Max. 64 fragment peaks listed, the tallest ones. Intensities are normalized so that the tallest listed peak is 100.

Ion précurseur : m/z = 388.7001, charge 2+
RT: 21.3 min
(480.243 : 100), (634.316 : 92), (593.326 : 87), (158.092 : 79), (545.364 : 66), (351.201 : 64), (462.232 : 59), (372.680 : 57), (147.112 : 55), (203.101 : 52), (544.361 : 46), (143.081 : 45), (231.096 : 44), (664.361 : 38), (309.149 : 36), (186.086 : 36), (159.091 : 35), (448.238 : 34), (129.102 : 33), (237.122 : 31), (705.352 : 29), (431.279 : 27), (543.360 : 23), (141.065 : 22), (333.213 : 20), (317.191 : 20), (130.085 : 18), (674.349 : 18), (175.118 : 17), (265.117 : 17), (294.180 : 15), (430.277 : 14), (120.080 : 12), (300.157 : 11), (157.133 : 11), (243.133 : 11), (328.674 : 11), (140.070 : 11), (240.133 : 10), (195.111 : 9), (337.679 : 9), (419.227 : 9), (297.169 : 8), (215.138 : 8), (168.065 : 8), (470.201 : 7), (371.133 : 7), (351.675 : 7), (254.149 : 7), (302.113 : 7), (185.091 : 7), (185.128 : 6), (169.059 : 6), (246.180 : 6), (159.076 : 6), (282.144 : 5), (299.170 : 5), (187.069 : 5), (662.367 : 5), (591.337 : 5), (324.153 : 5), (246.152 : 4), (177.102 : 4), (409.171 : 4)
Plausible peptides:
#1 AAWDSVK - very strong, 99%
Mods: none; Molecular formula: C35H53N9O11; Monoisotopic mass: 775.3865 Da; Matched intensity: 26%; Backbone bonds with an ion: 6 of 6; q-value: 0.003; Source protein: CTP synthase (ctps-1, A0A8S4QD99)
Peak labels:
129.10,y(1)-H2O+
130.09,y(1)-NH3+
143.08,b(2)+
147.11,y(1)+
159.09,W immonium
246.18,y(2)+
309.15,y(5)-NH3++
333.21,y(3)+
448.24,y(4)+
634.32,y(5)+
705.35,y(6)+

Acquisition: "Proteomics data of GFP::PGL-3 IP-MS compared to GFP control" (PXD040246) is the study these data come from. Source organism: Caenorhabditis elegans. Recorded for this sample: material: embryos; treatment: heat stress (26 °C); extract: GFP-Trap immunoprecipitation. The proteins were cleaved with trypsin. Mass spectrometer: Orbitrap Exploris 480. Fragmentation method: HCD.